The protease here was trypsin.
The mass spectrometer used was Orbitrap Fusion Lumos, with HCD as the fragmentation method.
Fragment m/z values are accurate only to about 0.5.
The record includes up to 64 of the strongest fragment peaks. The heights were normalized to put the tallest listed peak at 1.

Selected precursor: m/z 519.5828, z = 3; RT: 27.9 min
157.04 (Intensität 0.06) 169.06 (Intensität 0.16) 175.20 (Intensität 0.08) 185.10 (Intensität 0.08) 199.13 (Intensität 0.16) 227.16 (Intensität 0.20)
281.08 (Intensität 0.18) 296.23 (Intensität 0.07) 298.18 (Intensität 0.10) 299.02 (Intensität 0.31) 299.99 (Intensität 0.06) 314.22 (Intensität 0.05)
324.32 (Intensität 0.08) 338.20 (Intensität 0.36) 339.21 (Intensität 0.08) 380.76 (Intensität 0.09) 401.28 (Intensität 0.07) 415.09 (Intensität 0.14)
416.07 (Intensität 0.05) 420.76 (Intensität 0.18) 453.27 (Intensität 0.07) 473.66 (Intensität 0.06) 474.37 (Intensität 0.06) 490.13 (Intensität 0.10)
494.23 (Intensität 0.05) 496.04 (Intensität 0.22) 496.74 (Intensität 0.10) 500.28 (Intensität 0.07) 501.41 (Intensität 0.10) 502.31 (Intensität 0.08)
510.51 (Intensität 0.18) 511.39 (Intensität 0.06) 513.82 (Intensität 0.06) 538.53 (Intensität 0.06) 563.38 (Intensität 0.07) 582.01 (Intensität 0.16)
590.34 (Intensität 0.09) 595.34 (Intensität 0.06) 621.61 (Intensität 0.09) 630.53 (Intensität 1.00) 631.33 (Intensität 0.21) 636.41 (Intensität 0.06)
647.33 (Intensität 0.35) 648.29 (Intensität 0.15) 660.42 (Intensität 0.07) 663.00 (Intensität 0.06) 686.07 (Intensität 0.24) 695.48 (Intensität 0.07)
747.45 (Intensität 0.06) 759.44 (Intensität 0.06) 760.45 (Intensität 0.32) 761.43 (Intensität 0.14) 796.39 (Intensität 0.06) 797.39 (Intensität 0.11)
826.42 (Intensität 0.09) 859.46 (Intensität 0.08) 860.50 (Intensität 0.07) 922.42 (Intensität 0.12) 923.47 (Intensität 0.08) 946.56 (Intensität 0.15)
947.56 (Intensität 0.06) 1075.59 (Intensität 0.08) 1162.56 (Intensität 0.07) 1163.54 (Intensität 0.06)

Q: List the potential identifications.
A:
* APEPSESVLGHDYR (0.99)

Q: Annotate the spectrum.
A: 169.06 b2 | 175.20 y1 | 227.16 y3++ | 298.18 b3 | 324.32 y5++ | 338.20 y2 | 380.76 y6++ | 420.76 y11+++ | 453.27 y3 | 496.04 y13+++ | 538.53 y9++ | 582.01 y10++ | 590.34 y4 | 630.53 y11++ | 647.33 y5 | 648.29 y5 isotope | 686.07 y12-H2O++ | 760.45 y6 | 761.43 y6 isotope | 797.39 b8 | 859.46 y7 | 946.56 y8 | 947.56 y8 isotope | 1075.59 y9 | 1162.56 y10 | 1163.54 y10 isotope

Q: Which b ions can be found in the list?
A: b2, b3 and b8.

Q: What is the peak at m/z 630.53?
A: The peak at m/z 630.53 comes from y11++, that is, the last 11 residues (PSESVLGHDYR), charge 2+.